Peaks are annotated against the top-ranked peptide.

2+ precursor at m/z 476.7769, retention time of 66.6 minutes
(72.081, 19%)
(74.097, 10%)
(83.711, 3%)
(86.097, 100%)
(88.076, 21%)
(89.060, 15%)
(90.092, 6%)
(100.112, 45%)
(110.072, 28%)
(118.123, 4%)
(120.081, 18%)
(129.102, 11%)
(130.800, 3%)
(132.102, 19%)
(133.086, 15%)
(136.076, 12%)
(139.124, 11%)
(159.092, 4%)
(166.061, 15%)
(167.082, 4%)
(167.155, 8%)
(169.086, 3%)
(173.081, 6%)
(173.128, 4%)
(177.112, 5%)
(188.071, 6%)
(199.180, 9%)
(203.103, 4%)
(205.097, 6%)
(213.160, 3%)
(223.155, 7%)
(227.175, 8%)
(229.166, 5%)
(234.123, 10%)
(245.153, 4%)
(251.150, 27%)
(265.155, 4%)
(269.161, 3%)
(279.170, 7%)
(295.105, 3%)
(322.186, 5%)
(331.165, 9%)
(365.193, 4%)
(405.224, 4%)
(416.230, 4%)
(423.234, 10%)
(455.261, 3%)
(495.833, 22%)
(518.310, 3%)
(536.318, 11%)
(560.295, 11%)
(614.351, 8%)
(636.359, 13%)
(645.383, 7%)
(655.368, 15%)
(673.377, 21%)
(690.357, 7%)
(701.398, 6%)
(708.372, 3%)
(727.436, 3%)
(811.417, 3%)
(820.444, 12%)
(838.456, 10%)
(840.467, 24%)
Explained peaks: 86.097 [imm. L/I]; 110.072 [imm. H]; 251.150 [b2]; 72.081 [imm. V]; 132.102 [y1]; 227.175 [y2-H2O]; 690.357 [b7-H2O]; 223.155 [a2]; 322.186 [b3]; 708.372 [b7]
Hits: {"HLAVADTLL": "probable"}
PTMs: none
Theoretical neutral mass: 951.5389 Da
Share of listed intensity explained: 31%
Cleavages seen: 4 of 8
Order not shown by the fragments: H1-L2, V4-T7

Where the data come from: Sampled organism(s): Homo sapiens. Sample details: material: lung tumor tissue; clinical group: non-small cell lung carcinoma; extract: MHC class I immunoprecipitation (W6/32), eluted peptides. The spectra come from peptides that were not subjected to protease digestion. Run on orbitrap.